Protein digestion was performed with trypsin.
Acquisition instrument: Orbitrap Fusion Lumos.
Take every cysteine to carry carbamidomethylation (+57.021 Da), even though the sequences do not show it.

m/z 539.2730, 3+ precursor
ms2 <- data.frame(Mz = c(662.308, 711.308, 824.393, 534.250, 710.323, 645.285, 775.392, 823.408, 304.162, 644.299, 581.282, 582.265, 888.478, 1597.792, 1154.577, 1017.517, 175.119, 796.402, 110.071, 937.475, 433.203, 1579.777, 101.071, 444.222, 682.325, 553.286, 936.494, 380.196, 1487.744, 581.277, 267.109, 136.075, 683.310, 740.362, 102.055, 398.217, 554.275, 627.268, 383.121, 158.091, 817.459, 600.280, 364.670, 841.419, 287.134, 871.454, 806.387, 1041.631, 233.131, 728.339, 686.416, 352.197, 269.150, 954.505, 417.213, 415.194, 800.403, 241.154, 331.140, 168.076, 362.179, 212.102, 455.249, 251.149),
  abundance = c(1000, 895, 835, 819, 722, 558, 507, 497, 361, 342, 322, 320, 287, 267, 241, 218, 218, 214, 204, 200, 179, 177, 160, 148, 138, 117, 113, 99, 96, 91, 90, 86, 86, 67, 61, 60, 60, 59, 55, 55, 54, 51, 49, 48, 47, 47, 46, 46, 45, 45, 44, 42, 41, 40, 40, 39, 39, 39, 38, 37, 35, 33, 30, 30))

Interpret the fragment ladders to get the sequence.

The uncharged mass of the precursor at m/z 539.2730 (3+) is 1614.797 Da.

y ladder, starting at 19.018 for water plus a proton, read from the C-terminus:
y1 175.119: +156.101 = R
y2 304.162: +129.043 = E
y3 433.203: +129.041 = E
y4 534.250: +101.047 = T
y5 662.308: +128.058 = Q
y6 775.392: +113.084 = L/I
y7 888.478: +113.086 = L/I
y8 1017.517: +129.039 = E
y9 1154.577: +137.060 = H
y ion 1487.744: +333.167 = a gap (could be F + W, in either order)
Step from the last y ion to MH+: 128.06 = Q

The b series is read from the N-terminus and starts from a proton (1.007):
b ion 728.339: +727.332 = residues not identified by this step
b ion 841.419: +113.080 = L/I
b ion 954.505: +113.086 = L/I

Combined: Q<333.167>HELLQTEER. These steps give only the mass of each gap. Each L may be isoleucine.

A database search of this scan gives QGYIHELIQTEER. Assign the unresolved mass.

- GYI: calculated 333.169, observed 333.167
Total: 1614.800 Da calculated, 1614.797 Da from the precursor.

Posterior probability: 99%
Fragment ions:
101.071,a1
102.055,imm. E
110.071,imm. H
136.075,imm. Y
158.091,a2
168.076,b2-H2O
175.119,y1
251.149,IH internal
267.109,HE internal
287.134,y2-NH3
304.162,y2
331.140,b3-H2O
364.670,b6²⁺
415.194,y3-H2O
433.203,y3
444.222,b4-H2O
534.250,y4
581.282,b5-H2O
582.265,b5-NH3
644.299,y5-H2O
645.285,y5-NH3
662.308,y5
710.323,b6-H2O
711.308,b6-NH3
728.339,b6
775.392,y6
823.408,b7-H2O
824.393,b7-NH3
841.419,b7
871.454,y7-NH3
888.478,y7
936.494,b8-H2O
937.475,b8-NH3
954.505,b8
1017.517,y8
1154.577,y9
1487.744,y12